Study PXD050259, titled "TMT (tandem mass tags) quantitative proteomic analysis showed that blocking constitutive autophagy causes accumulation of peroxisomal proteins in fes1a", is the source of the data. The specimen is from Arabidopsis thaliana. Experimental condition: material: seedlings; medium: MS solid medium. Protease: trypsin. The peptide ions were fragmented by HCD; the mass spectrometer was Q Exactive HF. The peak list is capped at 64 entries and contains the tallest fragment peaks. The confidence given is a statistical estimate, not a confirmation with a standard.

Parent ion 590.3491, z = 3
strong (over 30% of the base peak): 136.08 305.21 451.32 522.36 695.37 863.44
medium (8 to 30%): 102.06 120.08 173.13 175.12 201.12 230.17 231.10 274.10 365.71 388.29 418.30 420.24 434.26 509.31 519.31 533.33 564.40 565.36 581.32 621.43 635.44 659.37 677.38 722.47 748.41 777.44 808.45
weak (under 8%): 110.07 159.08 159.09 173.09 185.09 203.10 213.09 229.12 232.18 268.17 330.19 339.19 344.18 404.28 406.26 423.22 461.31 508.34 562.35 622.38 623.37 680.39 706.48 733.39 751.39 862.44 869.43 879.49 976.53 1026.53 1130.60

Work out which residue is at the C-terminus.
Lysine (K).

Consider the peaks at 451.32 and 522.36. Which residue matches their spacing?
For a gap of 71.04, the match is alanine (A), with residue mass 71.04.

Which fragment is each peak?
451.32 (y1); 522.36 (y2); 621.43 (y3); 722.47 (y4); 420.24 (b1); 519.31 (b2); 677.38 (b4); 748.41 (b5); 863.44 (b6); 976.53 (b7); 659.37 (b4-H2O); 1130.60 (b9-H2O); 562.35 (a3); 159.08 (AS internal); 173.09 (AT internal); 173.13 (TV-CO internal); 201.12 (TV internal); 229.12 (DL internal); 274.10 (SAD internal); 305.21 (intact tag)

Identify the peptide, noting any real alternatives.
(tmtpro)-DVASADLATVAK(tmtpro)
Confidence: almost certain, 99%

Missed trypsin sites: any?
There are none.

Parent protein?
Isopentenyl phosphate kinase (IPK, Q8H1F7), residues 164 to 175 (other genes whose proteins hold it: 2).

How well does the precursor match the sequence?
Error +1.5 ppm vs. calculated m/z 590.3482.